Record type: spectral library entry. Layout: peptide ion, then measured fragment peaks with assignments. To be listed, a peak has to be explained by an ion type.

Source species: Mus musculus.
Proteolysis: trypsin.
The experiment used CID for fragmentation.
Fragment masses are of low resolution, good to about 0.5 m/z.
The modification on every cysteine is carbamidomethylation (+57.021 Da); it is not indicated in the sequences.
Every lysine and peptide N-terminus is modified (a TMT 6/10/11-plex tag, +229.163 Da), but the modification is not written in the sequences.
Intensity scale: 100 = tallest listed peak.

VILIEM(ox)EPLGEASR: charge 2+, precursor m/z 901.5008
329.33 (I=39) "b1" / 442.31 (I=32) "b2" / 555.43 (I=60) "b3" / 668.58 (I=45) "b4"
729.36 (I=68) "y7" / 797.55 (I=46) "b5" / 892.62 (I=100) "parent-H2O(2+)" / 1073.62 (I=68) "b7"
1134.60 (I=64) "y10" / 1247.61 (I=59) "y11" / 1283.79 (I=18) "b9" / 1360.66 (I=53) "y12"
1469.83 (I=42) "b11" / 1473.87 (I=30) "y13"
Match probability: 0.99

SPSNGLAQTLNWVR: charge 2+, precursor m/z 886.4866
289.29 (I=4) "a1" / 317.24 (I=16) "b1" / 386.31 (I=10) "a2" / 574.38 (I=8) "y4"
615.50 (I=7) "b4" / 672.40 (I=5) "b5" / 687.56 (I=5) "y5" / 785.58 (I=20) "b6"
788.43 (I=17) "y6" / 856.54 (I=60) "b7" / 877.71 (I=80) "parent-H2O(2+)" / 916.51 (I=9) "y7"
969.62 (I=4) "y8-H2O" / 984.60 (I=15) "b8" / 987.54 (I=16) "y8" / 988.53 (I=4) "y8+i"
1085.63 (I=7) "b9" / 1157.67 (I=20) "y10" / 1180.73 (I=4) "b10-H2O" / 1198.63 (I=10) "b10"
1271.75 (I=8) "y11" / 1312.81 (I=15) "b11" / 1358.79 (I=5) "y12" / 1438.75 (I=4) "y13-NH3"
1455.82 (I=100) "y13" / 1498.88 (I=8) "b12" / 1597.89 (I=15) "b13"
Match probability: 0.99